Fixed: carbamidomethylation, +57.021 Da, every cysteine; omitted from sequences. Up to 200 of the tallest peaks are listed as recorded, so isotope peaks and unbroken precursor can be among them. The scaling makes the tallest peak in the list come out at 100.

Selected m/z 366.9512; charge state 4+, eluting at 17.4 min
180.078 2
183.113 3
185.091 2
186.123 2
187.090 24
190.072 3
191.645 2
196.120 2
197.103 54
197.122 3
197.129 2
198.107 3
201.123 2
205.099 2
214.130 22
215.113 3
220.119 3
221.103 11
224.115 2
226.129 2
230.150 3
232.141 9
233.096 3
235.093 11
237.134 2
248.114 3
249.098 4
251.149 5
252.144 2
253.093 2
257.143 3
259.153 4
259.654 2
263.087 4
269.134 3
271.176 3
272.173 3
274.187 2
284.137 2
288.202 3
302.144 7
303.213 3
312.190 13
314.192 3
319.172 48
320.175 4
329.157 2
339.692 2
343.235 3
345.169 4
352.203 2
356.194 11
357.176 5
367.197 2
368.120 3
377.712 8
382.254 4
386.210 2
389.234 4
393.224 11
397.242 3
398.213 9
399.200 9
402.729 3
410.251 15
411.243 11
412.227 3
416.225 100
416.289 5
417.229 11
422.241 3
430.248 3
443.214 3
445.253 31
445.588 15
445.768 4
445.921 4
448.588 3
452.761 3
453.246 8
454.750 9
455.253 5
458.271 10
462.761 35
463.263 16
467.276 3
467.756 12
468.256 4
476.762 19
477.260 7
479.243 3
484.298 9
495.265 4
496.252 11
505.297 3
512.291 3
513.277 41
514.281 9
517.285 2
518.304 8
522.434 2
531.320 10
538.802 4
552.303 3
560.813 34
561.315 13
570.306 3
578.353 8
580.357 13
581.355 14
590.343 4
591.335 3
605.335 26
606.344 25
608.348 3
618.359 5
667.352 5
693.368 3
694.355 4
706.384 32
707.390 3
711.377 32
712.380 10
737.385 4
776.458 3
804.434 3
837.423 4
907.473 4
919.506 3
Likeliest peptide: MGRPVGRPTPPSGR
Estimated confidence: very high
Modifications: none
Molecular formula: C61H105N23O17S
Precursor mass error: -1.5 ppm
Matched intensity: 54%
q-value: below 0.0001
Source protein: C2HC/C3H-type domain-containing protein (LMXM_36_0490, E9ASG6)
Position in protein: 290-303
Precursor neutral mass: 1463.776 Da
Stretches of unproven order: G2-R3, G6-R7, P8-T9, G13-R14
Peaks accounted for:
| m/z | ion |
|---|---|
| 185.09 | internal PS |
| 197.13 | internal PV |
| 214.13 | y2-H2O |
| 215.11 | y2-NH3 |
| 232.14 | y2 |
| 252.14 | b7^3 |
| 257.14 | y5^2 |
| 302.14 | y3-NH3 |
| 319.17 | y3 |
| 320.18 | y3 13C |
| 345.17 | b3 |
| 356.19 | y7^2 |
| 377.71 | b7^2 |
| 398.21 | y4-H2O |
| 399.20 | y4-NH3 |
| 410.25 | internal GRPV |
| 412.23 | internal GRPT |
| 416.23 | y4 |
| 417.23 | y4 13C |
| 445.25 | y13^3 |
| 445.59 | y13^3 13C |
| 445.92 | y13^3 13C2 |
| 462.76 | y9^2 |
| 463.26 | y9^2 13C |
| 467.76 | b9-H2O^2 |
| 468.26 | b9-H2O^2 13C |
| 476.76 | b9^2 |
| 477.26 | b9^2 13C |
| 495.27 | y5-H2O |
| 496.25 | y5-NH3 |
| 512.29 | y10^2 |
| 513.28 | y5 |
| 514.28 | y5 13C |
| 552.30 | y11-NH3^2 |
| 560.81 | y11^2 |
| 561.32 | y11^2 13C |
| 608.35 | internal PVGRPT |
| 693.37 | y7-H2O |
| 694.36 | y7-NH3 |
| 711.38 | y7 |
| 712.38 | y7 13C |
| 737.39 | b7-NH3 |
| 907.47 | y9-NH3 |

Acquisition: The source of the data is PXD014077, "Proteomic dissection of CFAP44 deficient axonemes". The sample under study is from Leishmania mexicana MHOM/GT/2001/U1103. Experimental condition: strain: MHOM/GT/2001/U1103 Cas9 T7; material: flagellar skeletons (axonemes) of promastigotes; genotype: parental (Cas9 T7); extract: detergent- and salt-insoluble flagellar skeleton fraction. Cleaved with trypsin. MS/MS on Q Exactive, fragmentation by HCD.